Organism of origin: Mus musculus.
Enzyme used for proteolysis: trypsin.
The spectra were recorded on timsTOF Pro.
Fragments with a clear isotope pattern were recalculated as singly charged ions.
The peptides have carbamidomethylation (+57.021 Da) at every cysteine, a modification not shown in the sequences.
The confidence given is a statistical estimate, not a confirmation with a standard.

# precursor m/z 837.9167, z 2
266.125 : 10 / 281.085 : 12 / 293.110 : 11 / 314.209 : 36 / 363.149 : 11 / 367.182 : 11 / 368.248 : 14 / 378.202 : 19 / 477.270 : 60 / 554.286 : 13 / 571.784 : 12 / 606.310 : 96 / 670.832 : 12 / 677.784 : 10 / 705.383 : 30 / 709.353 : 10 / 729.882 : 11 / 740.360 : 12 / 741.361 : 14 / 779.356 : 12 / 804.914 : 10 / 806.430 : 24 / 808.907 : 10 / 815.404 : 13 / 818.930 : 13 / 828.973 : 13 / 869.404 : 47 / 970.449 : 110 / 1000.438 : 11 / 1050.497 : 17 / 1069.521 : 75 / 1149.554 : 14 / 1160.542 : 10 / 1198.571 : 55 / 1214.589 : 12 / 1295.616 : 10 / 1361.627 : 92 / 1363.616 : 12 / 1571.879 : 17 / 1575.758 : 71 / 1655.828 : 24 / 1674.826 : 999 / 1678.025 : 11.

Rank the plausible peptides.
VK[hydroxyisobutyryl]YEVTEDVYTSR (90%)

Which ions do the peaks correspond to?
740.36: y(6)
869.40: y(7)
970.45: y(8)
1069.52: y(9)
1198.57: y(10)
1361.63: y(11)
1575.76: y(12)
314.21: b(2)
477.27: b(3)
606.31: b(4)
705.38: b(5)
806.43: b(6)
1050.50: b(8)
1149.55: b(9)
1295.62: b(10)-NH3
1674.83: precursor

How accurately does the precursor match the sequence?
The calculated m/z is 837.9147, so the error is +2.4 ppm.

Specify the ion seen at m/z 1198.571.
Peak m/z 1198.571 -> y(10): the last 10 residues (EVTEDVYTSR), charge 1+.